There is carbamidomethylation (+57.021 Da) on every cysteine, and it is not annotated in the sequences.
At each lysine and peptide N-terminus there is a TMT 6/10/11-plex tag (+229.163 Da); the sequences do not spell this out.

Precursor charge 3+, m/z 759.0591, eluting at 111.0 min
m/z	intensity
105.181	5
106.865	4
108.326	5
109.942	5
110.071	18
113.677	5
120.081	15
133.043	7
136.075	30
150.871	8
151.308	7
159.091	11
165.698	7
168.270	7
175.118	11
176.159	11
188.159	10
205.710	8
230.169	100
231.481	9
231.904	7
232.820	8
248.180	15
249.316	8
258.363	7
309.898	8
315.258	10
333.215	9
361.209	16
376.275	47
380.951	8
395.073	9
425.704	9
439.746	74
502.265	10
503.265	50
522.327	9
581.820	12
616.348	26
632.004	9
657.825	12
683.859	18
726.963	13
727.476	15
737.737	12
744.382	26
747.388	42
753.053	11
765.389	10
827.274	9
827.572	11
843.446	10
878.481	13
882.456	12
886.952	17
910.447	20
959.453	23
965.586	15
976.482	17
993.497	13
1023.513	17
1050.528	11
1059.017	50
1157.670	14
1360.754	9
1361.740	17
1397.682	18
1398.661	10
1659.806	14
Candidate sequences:
1) GTDIMYTGTLDCWRK 0.90
PTMs: only the fixed ones
Theoretical neutral mass: 2274.1543 Da
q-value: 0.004
Organism: Felis catus
Neutral mass: 2274.155 Da
Annotated peaks: 230.17 whole tag, 439.75 y4++, 503.27 b3, 376.28 y1, 747.39 b5, 136.08 imm(Y), 616.35 b4, 910.45 b6, 1397.68 b11, 886.95 y12++, 976.48 y5-NH3, 1659.81 y11, 878.48 y4, 882.46 a6, 753.05 precursor-H2O+++, 159.09 imm(W), 133.04 imm(C(cam))

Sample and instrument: Derived from Felis catus. Sample conditions: material: kidney medulla. The protease used was trypsin. Acquisition instrument: Orbitrap Fusion Lumos.